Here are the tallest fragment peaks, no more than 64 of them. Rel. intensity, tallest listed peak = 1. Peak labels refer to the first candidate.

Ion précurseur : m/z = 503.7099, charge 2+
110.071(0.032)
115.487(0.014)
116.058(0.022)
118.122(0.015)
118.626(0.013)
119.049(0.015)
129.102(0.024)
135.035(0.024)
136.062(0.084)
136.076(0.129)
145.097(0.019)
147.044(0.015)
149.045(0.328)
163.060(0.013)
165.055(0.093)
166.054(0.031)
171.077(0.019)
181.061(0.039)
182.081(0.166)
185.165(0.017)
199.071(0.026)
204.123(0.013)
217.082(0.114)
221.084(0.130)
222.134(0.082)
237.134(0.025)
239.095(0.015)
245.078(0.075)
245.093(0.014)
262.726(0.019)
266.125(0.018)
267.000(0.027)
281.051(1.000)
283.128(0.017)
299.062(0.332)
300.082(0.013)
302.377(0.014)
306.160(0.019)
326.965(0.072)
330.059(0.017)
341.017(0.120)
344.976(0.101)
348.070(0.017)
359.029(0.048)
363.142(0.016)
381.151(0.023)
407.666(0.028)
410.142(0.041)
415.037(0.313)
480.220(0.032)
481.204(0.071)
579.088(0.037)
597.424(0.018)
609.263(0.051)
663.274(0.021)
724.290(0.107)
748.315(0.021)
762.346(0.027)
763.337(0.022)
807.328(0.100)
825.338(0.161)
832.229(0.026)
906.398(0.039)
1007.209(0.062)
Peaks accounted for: y1 at 182.081 | b7 at 825.338 | immonium Y at 136.076 | a2 at 217.082 | b6 at 724.290 | b7-H2O at 807.328 | b2 at 245.078 | b4 at 481.204 | b5 at 609.263 | immonium H at 110.071 | VHQD internal at 480.220 | y6 at 762.346 | HQD internal at 381.151 | y5 at 663.274 | y2 at 283.128
Candidate: DEVHQDTY (confidence 0.99)
PTMs: none | Molecular formula: C42H59N11O18 | Share of listed intensity explained: 24% | Cleavages seen: 6 of 7 | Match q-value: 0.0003 | From protein: TBC1 domain family member 22A (TBC1D22A, Q8WUA7) | Protein positions: 270-277

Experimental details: The specimen is from Homo sapiens. Sample details: material: primary tumor tissue (rectum); clinical group: rectum adenocarcinoma; extract: HLA class I peptides (W6/32 immunoprecipitation). No protease was used to prepare these peptides. Mass spectrometer: Orbitrap Ascend.